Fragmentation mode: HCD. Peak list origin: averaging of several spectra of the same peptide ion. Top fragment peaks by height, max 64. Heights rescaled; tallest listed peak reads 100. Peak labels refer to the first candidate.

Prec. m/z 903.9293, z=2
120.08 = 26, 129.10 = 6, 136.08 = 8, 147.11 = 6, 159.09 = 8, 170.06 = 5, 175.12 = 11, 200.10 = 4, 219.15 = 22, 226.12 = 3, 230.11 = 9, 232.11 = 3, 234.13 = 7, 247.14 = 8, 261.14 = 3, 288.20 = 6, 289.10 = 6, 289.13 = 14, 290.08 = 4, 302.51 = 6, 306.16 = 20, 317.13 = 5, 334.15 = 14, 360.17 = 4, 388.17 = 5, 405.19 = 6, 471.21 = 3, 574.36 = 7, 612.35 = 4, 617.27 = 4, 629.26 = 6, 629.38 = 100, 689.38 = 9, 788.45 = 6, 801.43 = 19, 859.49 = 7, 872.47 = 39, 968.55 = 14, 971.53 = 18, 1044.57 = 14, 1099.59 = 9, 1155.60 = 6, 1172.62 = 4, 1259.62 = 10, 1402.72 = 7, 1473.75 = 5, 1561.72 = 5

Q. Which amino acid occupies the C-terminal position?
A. R (arginine).

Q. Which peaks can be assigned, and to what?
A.
mz,ion
175.12,y1
288.20,y2
629.38,y5
801.43,y7
872.47,y8
971.53,y9
1099.59,y10
1259.62,y11
247.14,b2
612.35,y5-NH3
219.15,a2
289.10,internal-C(+57.02)Q
290.08,internal-EC(+57.02)
388.17,internal-C(+57.02)QV
120.08,imm. F

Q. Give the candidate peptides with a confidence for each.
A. FVGDEC(+57.02)QVAGDPLMLR
ID confidence: secure, 99%